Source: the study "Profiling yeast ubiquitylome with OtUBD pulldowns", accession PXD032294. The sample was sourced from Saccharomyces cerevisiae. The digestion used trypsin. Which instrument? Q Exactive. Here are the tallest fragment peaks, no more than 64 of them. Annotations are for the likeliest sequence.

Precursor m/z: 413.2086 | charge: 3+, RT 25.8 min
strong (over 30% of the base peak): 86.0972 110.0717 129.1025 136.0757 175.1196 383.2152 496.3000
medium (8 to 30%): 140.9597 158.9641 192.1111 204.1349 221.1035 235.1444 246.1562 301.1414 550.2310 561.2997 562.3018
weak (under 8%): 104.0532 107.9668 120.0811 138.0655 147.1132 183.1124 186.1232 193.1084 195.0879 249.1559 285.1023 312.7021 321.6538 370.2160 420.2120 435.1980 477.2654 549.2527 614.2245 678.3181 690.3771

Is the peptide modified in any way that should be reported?
Yes: oxidation on M2.

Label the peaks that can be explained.
86.0972 is Imm-L/I, 104.0532 is Imm-M, 110.0717 is Imm-H, 175.1196 is y1, 192.1111 is y3²⁺, 221.1035 is b2-CH4SO, 246.1562 is y2, 285.1023 is b2, 312.7021 is y5²⁺, 370.2160 is y6²⁺, 383.2152 is y3, 435.1980 is b4-CH4SO, 477.2654 is y8²⁺, 496.3000 is y4, 550.2310 is b5-CH4SO, 614.2245 is b5, 678.3181 is b6-CH4SO

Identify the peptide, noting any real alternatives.
HM[Oxidation]VDDKIHAR [99%]

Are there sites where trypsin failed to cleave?
Yes, 1: after K6.

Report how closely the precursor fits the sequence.
The expected m/z is 413.2084, making the error +0.5 ppm.